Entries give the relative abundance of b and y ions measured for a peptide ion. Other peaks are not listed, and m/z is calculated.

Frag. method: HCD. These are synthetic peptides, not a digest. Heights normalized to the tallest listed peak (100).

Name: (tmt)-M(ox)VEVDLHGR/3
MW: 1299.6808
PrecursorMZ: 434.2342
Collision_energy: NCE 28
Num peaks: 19
175.119 9 y1
185.103 67 y3²⁺
232.140 50 y2
241.645 96 y4²⁺
299.159 29 y5²⁺
348.693 20 y6²⁺
369.199 100 y3
377.206 32 b1
476.274 63 b2
482.283 51 y4
535.281 2 b7²⁺
597.310 89 y5
605.317 70 b3
696.379 30 y6
704.385 8 b4
819.412 48 b5
825.421 4 y7
924.490 2 y8
932.496 9 b6

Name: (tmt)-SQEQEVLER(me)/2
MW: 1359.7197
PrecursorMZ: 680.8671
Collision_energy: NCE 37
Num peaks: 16
189.135 100 y1
317.202 19 b1
318.177 4 y2
431.261 5 y3
445.261 12 b2
530.330 11 y4
574.303 15 b3
659.372 4 y5
702.362 10 b4
787.431 6 y6
831.405 26 b5
916.473 4 y7
930.473 17 b6
1043.557 8 b7
1044.532 9 y8
1172.600 8 b8

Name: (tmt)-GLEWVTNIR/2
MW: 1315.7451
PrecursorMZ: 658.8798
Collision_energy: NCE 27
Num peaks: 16
175.119 92 y1
287.192 22 b1
288.203 12 y2
400.276 36 b2
402.246 7 y3
503.294 18 y4
529.318 100 b3
602.362 14 y5
715.398 49 b4
788.441 55 y6
814.466 52 b5
915.514 27 b6
917.484 23 y7
1029.557 30 b7
1030.568 30 y8
1142.641 23 b8

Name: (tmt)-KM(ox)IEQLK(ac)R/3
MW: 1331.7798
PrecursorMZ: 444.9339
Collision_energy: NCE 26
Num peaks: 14
175.119 22 y1
253.154 10 b2²⁺
309.696 10 b3²⁺
345.224 18 y2
374.217 9 b4²⁺
414.751 7 y6²⁺
438.247 4 b5²⁺
458.309 36 y3
505.301 100 b2
586.367 83 y4
618.385 19 b3
715.410 44 y5
747.427 4 b4
828.494 26 y6

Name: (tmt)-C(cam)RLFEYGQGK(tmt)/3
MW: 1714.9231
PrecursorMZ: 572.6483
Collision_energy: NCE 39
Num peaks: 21
217.152 4 y2²⁺
273.655 34 b2²⁺
281.182 5 y3²⁺
376.276 35 y1
390.201 8 b1
403.731 14 b4²⁺
433.297 100 y2
468.252 57 b5²⁺
529.279 30 y7²⁺
546.302 9 b2
549.784 15 b6²⁺
561.356 26 y3
578.295 17 b7²⁺
618.377 80 y4
663.872 5 y9²⁺
670.835 6 b9²⁺
806.454 6 b4
910.483 7 y6
935.497 13 b5
1057.552 4 y7
1155.582 4 b7

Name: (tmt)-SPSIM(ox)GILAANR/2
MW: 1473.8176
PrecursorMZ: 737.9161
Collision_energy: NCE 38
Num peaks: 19
175.119 33 y1
289.162 4 y2
317.202 100 b1
360.199 5 y3
431.236 9 y4
501.287 16 b3
544.320 9 y5
579.819 3 y11²⁺
614.371 17 b4
657.404 4 y6
714.426 20 y7
761.406 3 b5
818.428 9 b6
861.461 2 y8
931.512 4 b7
1044.596 2 b8
1115.633 2 b9
1158.630 5 y11
1186.670 1 b10

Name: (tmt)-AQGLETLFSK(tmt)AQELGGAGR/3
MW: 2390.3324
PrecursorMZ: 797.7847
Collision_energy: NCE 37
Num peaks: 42
175.119 59 y1
232.140 15 y2
301.207 100 b1
303.178 9 y3
360.199 18 y4
417.220 59 y5
429.266 74 b2
486.287 50 b3
530.305 97 y6
599.371 53 b4
608.354 26 y10²⁺
651.870 50 y11²⁺
659.347 35 y7
725.404 50 y12²⁺
728.414 82 b5
767.456 65 b10²⁺
781.946 24 y13²⁺
787.406 44 y8
802.974 47 b11²⁺
829.462 71 b6
832.470 62 y14²⁺
858.443 71 y9
867.004 59 b12²⁺
896.991 35 y15²⁺
931.525 100 b13²⁺
942.546 50 b7
953.533 18 y16²⁺
982.044 65 y17²⁺
988.067 32 b14²⁺
1016.578 18 b15²⁺
1045.088 21 b16²⁺
1046.073 68 y18²⁺
1080.607 18 b17²⁺
1089.614 26 b8
1109.118 76 b18²⁺
1176.646 12 b9
1215.701 15 y10
1302.733 29 y11
1449.801 26 y12
1562.885 6 y13
1663.933 6 y14
1792.975 6 y15

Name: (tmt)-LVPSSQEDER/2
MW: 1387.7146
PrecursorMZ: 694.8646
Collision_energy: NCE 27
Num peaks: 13
175.119 15 y1
304.162 100 y2
343.254 28 b1
419.188 5 y3
442.323 55 b2
626.407 2 b4
713.440 2 b5
841.498 1 b6
947.406 20 y8
970.541 2 b7
1046.475 6 y9
1085.568 21 b8
1214.610 2 b9